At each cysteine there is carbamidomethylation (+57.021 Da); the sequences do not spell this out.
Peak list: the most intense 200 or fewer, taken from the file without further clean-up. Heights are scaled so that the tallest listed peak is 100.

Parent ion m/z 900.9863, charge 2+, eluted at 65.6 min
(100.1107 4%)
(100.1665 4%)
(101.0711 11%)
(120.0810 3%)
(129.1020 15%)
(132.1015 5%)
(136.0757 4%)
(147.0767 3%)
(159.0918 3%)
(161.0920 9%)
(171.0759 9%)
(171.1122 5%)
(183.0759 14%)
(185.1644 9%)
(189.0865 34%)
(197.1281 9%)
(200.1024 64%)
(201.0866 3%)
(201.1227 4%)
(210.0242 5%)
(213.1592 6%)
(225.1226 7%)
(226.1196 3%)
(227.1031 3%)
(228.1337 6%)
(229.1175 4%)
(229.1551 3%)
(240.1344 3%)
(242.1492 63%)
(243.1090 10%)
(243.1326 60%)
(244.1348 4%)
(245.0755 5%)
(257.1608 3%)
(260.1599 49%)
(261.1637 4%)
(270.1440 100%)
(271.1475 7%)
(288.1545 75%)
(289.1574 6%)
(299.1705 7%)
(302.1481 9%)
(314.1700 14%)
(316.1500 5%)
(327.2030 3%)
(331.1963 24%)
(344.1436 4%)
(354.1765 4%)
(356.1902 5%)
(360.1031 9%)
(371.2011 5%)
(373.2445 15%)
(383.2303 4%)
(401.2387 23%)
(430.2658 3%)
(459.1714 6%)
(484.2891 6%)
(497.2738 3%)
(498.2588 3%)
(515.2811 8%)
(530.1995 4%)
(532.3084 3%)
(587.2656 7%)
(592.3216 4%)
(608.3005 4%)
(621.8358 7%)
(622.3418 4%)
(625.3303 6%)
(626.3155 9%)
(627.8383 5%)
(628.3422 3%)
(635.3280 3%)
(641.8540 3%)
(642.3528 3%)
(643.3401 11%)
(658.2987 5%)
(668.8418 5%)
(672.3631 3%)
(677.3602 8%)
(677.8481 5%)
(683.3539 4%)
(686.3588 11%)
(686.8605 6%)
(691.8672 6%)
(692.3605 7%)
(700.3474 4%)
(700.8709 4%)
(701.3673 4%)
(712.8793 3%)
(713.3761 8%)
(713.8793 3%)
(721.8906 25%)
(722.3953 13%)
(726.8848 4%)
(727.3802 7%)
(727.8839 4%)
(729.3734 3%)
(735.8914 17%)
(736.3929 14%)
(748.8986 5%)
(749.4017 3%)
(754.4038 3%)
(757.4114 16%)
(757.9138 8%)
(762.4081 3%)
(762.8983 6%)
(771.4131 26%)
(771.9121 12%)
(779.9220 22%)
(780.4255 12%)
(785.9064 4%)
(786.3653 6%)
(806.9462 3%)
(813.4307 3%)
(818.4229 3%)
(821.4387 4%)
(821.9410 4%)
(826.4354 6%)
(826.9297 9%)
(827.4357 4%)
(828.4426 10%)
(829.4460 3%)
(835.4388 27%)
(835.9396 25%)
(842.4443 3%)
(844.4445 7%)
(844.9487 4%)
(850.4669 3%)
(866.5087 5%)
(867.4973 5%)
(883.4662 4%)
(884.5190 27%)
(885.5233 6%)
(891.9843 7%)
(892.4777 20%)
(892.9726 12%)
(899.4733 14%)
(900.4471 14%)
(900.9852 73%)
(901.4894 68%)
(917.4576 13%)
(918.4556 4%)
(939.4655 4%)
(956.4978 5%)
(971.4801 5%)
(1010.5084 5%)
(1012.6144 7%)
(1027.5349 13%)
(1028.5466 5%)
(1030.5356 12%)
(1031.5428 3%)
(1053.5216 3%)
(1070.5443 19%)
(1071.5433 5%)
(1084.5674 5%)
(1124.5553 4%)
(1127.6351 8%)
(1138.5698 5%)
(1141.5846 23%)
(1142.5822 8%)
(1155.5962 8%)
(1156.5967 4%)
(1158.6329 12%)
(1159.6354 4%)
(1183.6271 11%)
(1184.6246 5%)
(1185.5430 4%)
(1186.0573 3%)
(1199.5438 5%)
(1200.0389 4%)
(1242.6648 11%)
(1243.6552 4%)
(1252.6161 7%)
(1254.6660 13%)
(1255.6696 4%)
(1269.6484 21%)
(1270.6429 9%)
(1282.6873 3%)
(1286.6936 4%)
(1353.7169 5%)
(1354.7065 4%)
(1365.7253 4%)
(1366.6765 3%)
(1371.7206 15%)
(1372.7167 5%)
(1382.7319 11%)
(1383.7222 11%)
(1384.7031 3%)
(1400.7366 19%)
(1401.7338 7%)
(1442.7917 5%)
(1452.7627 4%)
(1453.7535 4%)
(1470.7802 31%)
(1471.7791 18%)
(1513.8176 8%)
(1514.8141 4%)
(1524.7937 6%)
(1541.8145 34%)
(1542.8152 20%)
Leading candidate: TSVINQKLKDDEVAQL (confidence 99%)
Elemental formula: C77H133N21O28 | Calculated mass: 1799.9629 Da | Matched intensity: 70% | Bonds covered: 15 of 15 | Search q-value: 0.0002 | Observed mass: 1799.958 Da | Residues whose order the peaks leave open: none
Peaks accounted for: Imm-Q 101.07; y1 132.10; a2 161.09; b2-H2O 171.08; internal VA 171.11; internal VI-CO 185.16; b2 189.09; internal AQ 200.10; internal EV-CO 201.12; internal VI 213.16; internal IN 228.13; internal EV 229.12; y2-H2O 242.15; internal NQ 243.11; y2-NH3 243.13; y2-NH3 iso1 244.13; internal DE 245.08; internal QK 257.16; y2 260.16; y2 iso1 261.16; b3-H2O 270.14; b3-H2O iso1 271.15; b3 288.15; b3 iso1 289.16; internal VAQ 299.17; y3-NH3 314.17; internal VIN 327.20; y3 331.20; internal DEV 344.14; internal INQ 356.19; internal DDE 360.10; internal NQK 371.20; a4 373.24; b4-H2O 383.23; b4 401.24; y4 430.27; internal DDEV 459.17; internal INQK 484.29; b5-H2O 497.27; b5-NH3 498.26; b5 515.28; b11^2 621.84; b11^2 iso1 622.34; b6-H2O 625.33; b6-NH3 626.32; b6 643.34; b12-NH3^2 677.85; b12^2 686.36; b12^2 iso1 686.86; y12-H2O^2 691.87; y12-NH3^2 692.36; y12^2 700.87; y12^2 iso1 701.37; b13-H2O^2 726.88; b13-NH3^2 727.38; b13-NH3^2 iso1 727.88; b13^2 735.89; b13^2 iso1 736.39; y13-NH3^2 748.90; y13-NH3^2 iso1 749.40; b7-NH3 754.40; y13^2 757.41; y13^2 iso1 757.91; b14-H2O^2 762.41; b14-NH3^2 762.90; b14^2 771.41; b14^2 iso1 771.91; y14^2 806.95; b15-H2O^2 826.44; b15-NH3^2 826.93; b15-NH3^2 iso1 827.44; b15^2 835.44; b15^2 iso1 835.94; y15^2 850.47; b8-H2O 866.51; b8-NH3 867.50; b8 884.52; b8 iso1 885.52; p-H2O^2 891.98; p-NH3^2 892.48; p-NH3^2 iso1 892.97; p^2 900.99; p^2 iso1 901.49; y8 917.46; y8 iso1 918.46; b9 1012.61; y9 1030.54; y9 iso1 1031.54; b10 1127.64; y10 1158.63; y10 iso1 1159.64; b11 1242.66; y11 1286.69; y12-H2O 1382.73; y12 1400.74; y12 iso1 1401.73; b13-H2O 1452.76; b13-NH3 1453.75; b13 1470.78; b13 iso1 1471.78; y13 1513.82; y13 iso1 1514.81; b14-NH3 1524.79; b14 1541.81; b14 iso1 1542.82

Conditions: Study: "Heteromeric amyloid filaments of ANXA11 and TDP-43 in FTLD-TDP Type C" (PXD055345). Derived from Homo sapiens. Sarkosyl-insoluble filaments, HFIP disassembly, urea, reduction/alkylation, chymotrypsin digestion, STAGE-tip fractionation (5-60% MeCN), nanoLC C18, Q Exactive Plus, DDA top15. Conditions of this sample: material: prefrontal cortex, sarkosyl-insoluble filament extract; clinical group: FTLD-TDP type C; extract: sarkosyl-insoluble, chymotrypsin digest; fraction: 1. Protein digestion was performed with chymotrypsin. Setup: Q Exactive Plus, HCD.